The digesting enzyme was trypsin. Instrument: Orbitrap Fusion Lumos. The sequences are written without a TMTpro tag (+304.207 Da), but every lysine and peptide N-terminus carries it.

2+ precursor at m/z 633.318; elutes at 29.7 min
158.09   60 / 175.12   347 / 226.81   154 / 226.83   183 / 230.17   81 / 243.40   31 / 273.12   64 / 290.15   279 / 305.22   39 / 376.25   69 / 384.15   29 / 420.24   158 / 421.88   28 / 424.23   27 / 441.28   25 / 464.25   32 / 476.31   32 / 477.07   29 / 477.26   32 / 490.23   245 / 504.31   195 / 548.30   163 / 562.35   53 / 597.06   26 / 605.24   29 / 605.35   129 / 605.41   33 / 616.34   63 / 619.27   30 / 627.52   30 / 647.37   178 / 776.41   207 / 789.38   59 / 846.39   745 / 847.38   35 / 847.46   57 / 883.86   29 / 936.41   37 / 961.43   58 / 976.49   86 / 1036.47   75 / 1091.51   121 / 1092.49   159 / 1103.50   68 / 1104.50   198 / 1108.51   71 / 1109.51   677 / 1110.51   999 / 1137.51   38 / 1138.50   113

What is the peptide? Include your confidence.
DGAVEAEDR
Probability correct: 0.99

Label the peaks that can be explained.
158.09,y1-NH3
175.12,y1
273.12,y2-NH3
290.15,y2
305.22,intact tag
420.24,b1
477.26,b2
490.23,y4
548.30,b3
619.27,y5
647.37,b4
776.41,b5
789.38,y7
846.39,y8
976.49,b7
1091.51,b8

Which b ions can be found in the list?
b1, b2, b3, b4, b5, b7 and b8.

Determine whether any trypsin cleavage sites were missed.
Count: 0.